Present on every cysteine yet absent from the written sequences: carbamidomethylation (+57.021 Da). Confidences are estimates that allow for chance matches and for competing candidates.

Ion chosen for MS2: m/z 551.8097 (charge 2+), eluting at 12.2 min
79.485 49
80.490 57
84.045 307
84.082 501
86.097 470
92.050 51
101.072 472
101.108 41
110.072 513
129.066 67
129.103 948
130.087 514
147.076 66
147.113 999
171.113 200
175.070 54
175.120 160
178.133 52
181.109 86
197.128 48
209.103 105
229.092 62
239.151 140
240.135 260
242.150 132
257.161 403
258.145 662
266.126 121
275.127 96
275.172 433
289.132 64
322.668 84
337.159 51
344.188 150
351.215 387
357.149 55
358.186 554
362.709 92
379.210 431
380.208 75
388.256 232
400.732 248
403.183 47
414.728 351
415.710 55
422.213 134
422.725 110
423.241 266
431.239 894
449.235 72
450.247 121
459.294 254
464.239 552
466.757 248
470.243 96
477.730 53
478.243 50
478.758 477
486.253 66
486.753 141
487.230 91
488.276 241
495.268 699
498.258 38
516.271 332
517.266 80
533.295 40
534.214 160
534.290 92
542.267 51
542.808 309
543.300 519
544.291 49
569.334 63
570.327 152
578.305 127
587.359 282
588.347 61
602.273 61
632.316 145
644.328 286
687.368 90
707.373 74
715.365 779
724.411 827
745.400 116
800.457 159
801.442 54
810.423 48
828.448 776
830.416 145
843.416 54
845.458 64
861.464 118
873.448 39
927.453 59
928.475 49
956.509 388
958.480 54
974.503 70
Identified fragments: 84.045 immonium Q-NH3, 84.082 immonium K-NH3, 86.097 immonium L/I, 101.072 immonium Q, 101.108 immonium K, 110.072 immonium H, 129.066 int(GA), 129.103 y1-H2O, 130.087 y1-NH3, 147.113 y1, 171.113 b2, 181.109 int(AH-CO), 209.103 int(AH), 242.150 b3, 257.161 y2-H2O, 258.145 y2-NH3, 266.126 int(HQ), 275.127 int(HH), 275.172 y2, 322.668 b6^2, 351.215 a4, 358.186 b7^2, 362.709 y6^2, 379.210 b4, 388.256 y3, 403.183 int(HHQ), 414.728 b8^2, 422.725 y7-NH3^2, 431.239 y7^2, 450.247 int(HQAL), 459.294 y4, 466.757 y8^2, 470.243 b9-NH3^2, 478.758 b9^2, 486.753 y9-NH3^2, 488.276 a5, 495.268 y9^2, 498.258 b5-H2O, 516.271 b5, 542.808 precursor-H2O^2, 543.300 precursor-NH3^2, 570.327 y5-NH3, 644.328 b6, 687.368 a7, 715.365 b7, 724.411 y6, 800.457 a8, 828.448 b8, 861.464 y7, 956.509 b9
Plausible peptides:
1. LGAHHQALQK (confident)
Mods: none
Molecular formula: C48H79N17O13
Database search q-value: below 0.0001
Protein: Carbonic anhydrase 5A, mitochondrial (Ca5a, P23589)
Taxon: Mus musculus

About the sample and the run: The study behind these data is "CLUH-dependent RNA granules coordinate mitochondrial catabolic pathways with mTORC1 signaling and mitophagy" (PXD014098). The sample under study is from Mus musculus. The sample: material: primary hepatocytes; genotype: liver-specific Cluh knockout. Digested with trypsin. The instrument in this experiment was Q Exactive; ions were fragmented by HCD.